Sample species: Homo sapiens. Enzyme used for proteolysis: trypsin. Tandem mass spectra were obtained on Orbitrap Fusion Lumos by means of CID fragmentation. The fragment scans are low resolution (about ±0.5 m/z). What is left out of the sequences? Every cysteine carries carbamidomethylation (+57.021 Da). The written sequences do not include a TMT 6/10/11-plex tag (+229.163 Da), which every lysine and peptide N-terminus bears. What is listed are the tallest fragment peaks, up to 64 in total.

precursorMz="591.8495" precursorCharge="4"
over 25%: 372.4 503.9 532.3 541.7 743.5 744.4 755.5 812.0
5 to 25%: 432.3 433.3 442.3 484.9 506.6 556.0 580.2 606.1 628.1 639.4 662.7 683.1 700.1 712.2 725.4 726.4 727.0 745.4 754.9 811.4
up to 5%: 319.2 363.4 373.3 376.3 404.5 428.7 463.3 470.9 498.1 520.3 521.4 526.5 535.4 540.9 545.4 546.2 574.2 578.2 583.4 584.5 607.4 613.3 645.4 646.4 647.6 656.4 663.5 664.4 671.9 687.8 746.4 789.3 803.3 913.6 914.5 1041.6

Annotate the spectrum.
541.7 [b13(3+) or b8(2+)] | 743.5 [y7] | 503.9 [b12(3+)] | 744.4 [y7 13C] | 372.4 [a2 or y7(2+)] | 754.9 [b12(2+)] | 811.4 [b13(2+)] | 606.1 [b9(2+)] | 662.7 [b10(2+)] | 484.9 [b11(3+)] | 683.1 [b17(3+)] | 432.3 [y4] | 646.4 [y6] | 913.6 [y9] | 545.4 [y5] | 319.2 [y3] | 656.4 [b4-H2O] | 1041.6 [y10]

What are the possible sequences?
GIHHPTPIQIQGIPTILSGR
Confidence: 99%